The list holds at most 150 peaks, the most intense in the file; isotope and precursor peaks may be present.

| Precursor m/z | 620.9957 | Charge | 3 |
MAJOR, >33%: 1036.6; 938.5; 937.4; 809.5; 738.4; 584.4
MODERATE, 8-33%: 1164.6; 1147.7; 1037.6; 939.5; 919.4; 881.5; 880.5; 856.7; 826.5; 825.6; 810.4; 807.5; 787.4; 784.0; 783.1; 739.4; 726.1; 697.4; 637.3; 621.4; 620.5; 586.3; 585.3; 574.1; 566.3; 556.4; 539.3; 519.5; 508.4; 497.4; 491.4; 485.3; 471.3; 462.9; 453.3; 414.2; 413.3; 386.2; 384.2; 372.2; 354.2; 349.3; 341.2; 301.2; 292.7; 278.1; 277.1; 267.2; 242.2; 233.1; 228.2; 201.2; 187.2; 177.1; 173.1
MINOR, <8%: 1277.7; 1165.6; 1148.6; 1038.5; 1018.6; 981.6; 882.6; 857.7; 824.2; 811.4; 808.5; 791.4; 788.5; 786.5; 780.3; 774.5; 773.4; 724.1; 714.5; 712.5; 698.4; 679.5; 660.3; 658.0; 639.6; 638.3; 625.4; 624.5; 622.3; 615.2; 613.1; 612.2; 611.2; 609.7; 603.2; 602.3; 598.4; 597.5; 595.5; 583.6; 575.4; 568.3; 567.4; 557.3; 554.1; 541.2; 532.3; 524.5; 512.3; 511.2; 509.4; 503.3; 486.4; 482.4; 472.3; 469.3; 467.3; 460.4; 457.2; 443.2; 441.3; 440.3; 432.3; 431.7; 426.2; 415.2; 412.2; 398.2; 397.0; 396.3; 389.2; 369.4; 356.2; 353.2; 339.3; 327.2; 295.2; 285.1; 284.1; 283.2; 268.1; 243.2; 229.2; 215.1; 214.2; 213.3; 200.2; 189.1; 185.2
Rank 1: LSGGVAVIQVGAATETEMK (very high, 99%)
Mass error: -0.5 ppm; Backbone bonds with an ion: 12 of 18; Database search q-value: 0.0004; Species: Ruminiclostridium cellulolyticum; Observed mass: 1859.965 Da
Annotation: 173.1 -> a2, 201.2 -> b2, 386.2 -> a5, 413.3 -> b9²⁺, 414.2 -> b5, 415.2 -> b5 iso1, 462.9 -> b10²⁺, 467.3 -> b6-H2O, 469.3 -> y9²⁺, 485.3 -> b6, 486.4 -> b6 iso1, 491.4 -> b11²⁺, 508.4 -> y4, 509.4 -> y4 iso1, 556.4 -> a7, 566.3 -> b7-H2O, 567.4 -> b7-H2O iso1, 584.4 -> b7, 585.3 -> b7 iso1, 637.3 -> y5, 638.3 -> y5 iso1, 679.5 -> b8-H2O, 697.4 -> b8, 698.4 -> b8 iso1, 738.4 -> y6, 739.4 -> y6 iso1, 791.4 -> y7-H2O, 807.5 -> b9-H2O, 809.5 -> y7, 810.4 -> y7 iso1, 825.6 -> b9, 826.5 -> b9 iso1, 880.5 -> y8, 881.5 -> y8 iso1, 937.4 -> y9, 938.5 -> y9 iso1, 981.6 -> b11, 1036.6 -> y10, 1037.6 -> y10 iso1, 1164.6 -> y11, 1165.6 -> y11 iso1, 1277.7 -> y12

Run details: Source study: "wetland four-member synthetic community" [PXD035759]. Experimental condition: organism: Ruminiclostridium cellulolyticum + Desulfovibrio vulgaris + Methanospirillum hungatei + Methanosaeta concilii; strain: H10 + Hildenborough + JF-1 + GP6; material: cells (quad-culture cell pellet); medium: modified VM medium with 10 g/L cellulose. The peptides result from digestion with trypsin. Recorded with HCD fragmentation (instrument: LTQ Orbitrap Elite). MS2 resolution: low (0.5 m/z tolerance).